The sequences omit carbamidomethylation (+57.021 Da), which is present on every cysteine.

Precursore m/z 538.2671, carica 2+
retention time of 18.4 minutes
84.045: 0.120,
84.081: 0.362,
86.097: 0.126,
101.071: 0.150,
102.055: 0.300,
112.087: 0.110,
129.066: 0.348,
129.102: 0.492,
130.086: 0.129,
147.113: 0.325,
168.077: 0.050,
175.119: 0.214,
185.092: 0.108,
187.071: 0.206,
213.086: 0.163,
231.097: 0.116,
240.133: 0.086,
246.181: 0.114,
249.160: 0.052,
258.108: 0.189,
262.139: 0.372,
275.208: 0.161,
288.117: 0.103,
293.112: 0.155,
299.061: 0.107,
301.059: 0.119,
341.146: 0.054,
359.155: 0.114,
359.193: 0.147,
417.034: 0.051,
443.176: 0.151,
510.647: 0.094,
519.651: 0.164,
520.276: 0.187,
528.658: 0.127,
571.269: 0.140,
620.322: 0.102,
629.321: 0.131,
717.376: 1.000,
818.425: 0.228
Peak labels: {"y1 +K": 147.113, "y2 +K": 275.208, "y5 +SEE": 620.322, "y6 +P": 717.376, "y6^2": 359.193, "y7 +T": 818.425, "b2 +AG": 129.066, "b3 +E": 258.108, "b4 +T": 359.155, "y1-H2O": 129.102, "y1-NH3": 130.086, "b4-H2O": 341.146, "a2": 101.071, "int. GET": 288.117, "int. PSEE": 443.176, "int. PSEEK": 571.269, "imm E-H2O": 84.045, "imm K-NH3": 84.081, "imm E": 102.055}
Hits:
  AGETPSEEKK [0.99]
Formula: C44H74N12O19
Calculated monoisotopic mass: 1074.5193 Da
Error: +0.3 ppm
Explained intensity: 62%
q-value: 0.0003

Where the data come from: Species in the dataset: Macaca mulatta and Rattus norvegicus. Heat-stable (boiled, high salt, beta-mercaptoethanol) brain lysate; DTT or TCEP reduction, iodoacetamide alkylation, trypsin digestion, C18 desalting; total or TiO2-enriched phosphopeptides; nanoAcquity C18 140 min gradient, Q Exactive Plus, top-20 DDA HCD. Conditions of this sample: material: dorsolateral prefrontal cortex; time: 19.5 years of age; age group: aged, low tau phosphorylation; extract: heat-stable fraction, total lysate (unenriched). Digest: trypsin.